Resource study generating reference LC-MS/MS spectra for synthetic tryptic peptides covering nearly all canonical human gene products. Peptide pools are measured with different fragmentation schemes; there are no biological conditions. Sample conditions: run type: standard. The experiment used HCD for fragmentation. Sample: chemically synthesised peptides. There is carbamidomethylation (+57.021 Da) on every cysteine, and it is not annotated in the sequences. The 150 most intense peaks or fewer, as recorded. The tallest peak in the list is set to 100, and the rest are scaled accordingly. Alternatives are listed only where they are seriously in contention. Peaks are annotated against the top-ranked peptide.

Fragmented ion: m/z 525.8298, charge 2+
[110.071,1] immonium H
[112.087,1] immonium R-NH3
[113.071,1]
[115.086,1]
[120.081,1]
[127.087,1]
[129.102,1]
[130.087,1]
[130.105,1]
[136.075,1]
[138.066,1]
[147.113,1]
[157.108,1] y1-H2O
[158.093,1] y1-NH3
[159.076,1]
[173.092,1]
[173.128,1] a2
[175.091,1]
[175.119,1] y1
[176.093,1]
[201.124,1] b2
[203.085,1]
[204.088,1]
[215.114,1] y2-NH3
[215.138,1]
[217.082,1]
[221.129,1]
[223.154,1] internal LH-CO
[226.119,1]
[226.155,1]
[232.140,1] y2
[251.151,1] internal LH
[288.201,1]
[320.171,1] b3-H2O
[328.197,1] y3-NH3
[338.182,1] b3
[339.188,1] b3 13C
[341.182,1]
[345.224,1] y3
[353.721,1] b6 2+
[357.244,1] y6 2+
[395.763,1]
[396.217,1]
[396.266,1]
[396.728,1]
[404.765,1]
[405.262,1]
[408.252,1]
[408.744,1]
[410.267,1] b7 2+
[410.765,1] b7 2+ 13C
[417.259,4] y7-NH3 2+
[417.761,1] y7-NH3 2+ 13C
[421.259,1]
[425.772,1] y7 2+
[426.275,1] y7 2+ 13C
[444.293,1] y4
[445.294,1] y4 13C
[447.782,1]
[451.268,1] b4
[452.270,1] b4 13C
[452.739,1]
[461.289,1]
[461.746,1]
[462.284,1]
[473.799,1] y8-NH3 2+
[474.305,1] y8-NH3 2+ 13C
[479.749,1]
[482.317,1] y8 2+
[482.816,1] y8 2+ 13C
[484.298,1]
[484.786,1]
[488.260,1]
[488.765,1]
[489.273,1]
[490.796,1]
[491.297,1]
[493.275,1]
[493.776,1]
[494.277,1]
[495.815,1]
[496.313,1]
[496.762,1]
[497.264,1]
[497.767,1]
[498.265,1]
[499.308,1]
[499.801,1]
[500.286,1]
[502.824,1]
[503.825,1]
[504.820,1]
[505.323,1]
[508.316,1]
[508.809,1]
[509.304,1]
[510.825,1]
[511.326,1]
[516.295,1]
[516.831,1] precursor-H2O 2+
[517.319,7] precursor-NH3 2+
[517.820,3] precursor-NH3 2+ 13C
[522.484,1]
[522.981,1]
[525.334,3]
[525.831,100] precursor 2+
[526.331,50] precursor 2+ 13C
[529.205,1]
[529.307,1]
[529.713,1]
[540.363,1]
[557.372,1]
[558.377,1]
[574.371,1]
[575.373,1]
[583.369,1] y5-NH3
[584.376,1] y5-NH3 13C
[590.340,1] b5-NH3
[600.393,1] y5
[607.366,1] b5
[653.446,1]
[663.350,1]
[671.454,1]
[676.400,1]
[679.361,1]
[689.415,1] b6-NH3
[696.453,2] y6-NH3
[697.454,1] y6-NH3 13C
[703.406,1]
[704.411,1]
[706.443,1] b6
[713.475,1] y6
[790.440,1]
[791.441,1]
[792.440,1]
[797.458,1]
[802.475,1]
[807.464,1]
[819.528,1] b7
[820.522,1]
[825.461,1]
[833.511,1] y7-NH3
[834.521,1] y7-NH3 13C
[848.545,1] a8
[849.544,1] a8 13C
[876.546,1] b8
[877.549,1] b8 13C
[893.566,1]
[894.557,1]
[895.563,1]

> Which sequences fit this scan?
SLHLRVLGR
Confidence in the match: firm, 99%

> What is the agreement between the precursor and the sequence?
m/z (calc) = 525.8302; error = -0.7 ppm.